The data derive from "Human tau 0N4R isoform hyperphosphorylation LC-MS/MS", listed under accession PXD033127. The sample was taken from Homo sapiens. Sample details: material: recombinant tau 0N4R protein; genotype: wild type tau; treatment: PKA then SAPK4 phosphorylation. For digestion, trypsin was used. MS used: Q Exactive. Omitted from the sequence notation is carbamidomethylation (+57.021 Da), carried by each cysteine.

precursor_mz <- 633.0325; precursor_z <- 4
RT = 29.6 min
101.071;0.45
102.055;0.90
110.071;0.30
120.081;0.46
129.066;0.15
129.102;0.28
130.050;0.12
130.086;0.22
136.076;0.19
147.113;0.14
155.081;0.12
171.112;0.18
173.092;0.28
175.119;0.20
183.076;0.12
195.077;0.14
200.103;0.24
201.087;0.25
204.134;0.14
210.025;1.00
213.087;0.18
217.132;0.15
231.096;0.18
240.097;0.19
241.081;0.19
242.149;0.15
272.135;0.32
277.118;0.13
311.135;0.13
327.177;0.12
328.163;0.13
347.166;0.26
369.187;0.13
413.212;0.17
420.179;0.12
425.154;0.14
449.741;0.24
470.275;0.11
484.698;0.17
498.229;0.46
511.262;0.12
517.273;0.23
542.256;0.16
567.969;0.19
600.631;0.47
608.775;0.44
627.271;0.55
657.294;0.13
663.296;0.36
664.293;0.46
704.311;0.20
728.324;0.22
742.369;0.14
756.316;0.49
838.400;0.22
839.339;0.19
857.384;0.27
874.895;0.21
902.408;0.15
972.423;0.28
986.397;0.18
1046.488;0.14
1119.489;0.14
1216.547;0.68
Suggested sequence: RDPEEETEAQQPFDDSLEHEK
Confidence: 99%
Alternatives: none
Share of listed intensity explained: 60% | Cleavages seen: 14 of 20 | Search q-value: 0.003 | Protein match: Mitogen-activated protein kinase 13 (MAPK13, O15264) | Protein's organism: Homo sapiens | Peptide ends: one end was not made by the enzyme
Explained peaks: 147.113 y1 +K; 413.212 y3 +HE; 542.256 y4 +E; 742.369 y6 +SL; 857.384 y7 +D; 972.423 y8 +D; 1119.489 y9 +F; 1216.547 y10 +P; 608.775 y10(2+); 272.135 b2 +RD; 369.187 b3 +P; 498.229 b4 +E; 627.271 b5 +E; 756.316 b6 +E; 986.397 b8 +TE; 129.102 y1-H2O; 130.086 y1-NH3; 664.293 y11-NH3(2+); 728.324 y12-NH3(2+); 839.339 b7-H2O; 420.179 b7-H2O(2+); 484.698 b8-H2O(2+); 173.092 int(EA-CO); 183.076 int(EA-H2O); 200.103 int(AQ); 201.087 int(EA); 213.087 int(DP); 231.096 int(ET); 328.163 int(AQQ); 101.071 Q immonium; 102.055 E immonium; 110.071 H immonium; 120.081 F immonium